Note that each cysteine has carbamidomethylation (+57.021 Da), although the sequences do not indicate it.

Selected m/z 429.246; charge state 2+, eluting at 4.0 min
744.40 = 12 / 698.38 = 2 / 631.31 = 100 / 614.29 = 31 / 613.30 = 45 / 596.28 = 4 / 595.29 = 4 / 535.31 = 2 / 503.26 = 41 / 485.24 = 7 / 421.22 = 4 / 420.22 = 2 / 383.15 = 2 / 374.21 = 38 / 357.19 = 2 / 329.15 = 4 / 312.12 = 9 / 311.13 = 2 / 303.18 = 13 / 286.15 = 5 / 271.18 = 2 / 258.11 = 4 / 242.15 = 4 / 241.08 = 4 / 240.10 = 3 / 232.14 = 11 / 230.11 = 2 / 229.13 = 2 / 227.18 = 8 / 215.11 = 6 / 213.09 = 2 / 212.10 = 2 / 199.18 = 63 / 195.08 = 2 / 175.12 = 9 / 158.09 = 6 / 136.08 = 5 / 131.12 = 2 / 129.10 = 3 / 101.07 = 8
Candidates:
- LIQEAAGR (confidence 99%)
Molecular formula: C36H64N12O12
Cleavages seen: 7 of 7
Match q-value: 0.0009
Peak labels:
y6: 631.31
a2: 199.18
y6-18: 613.30
y5: 503.26
y4: 374.21
y6-17: 614.29
y3: 303.18
y7: 744.40
y2: 232.14
y1: 175.12
immonium Q: 101.07
b2: 227.18
y5-18: 485.24
y1-17: 158.09
y2-17: 215.11
y3-17: 286.15
internal QE: 258.11
internal IQ: 242.15
internal QEA: 329.15
internal QE-18: 240.10
internal QE-28: 230.11
y4-17: 357.19
internal QEA-18: 311.13

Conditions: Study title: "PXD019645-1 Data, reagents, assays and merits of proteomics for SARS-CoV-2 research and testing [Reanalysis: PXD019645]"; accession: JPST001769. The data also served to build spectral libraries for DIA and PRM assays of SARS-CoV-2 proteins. Peptides were produced with trypsin as the protease. Which instrument? Orbitrap Fusion Lumos.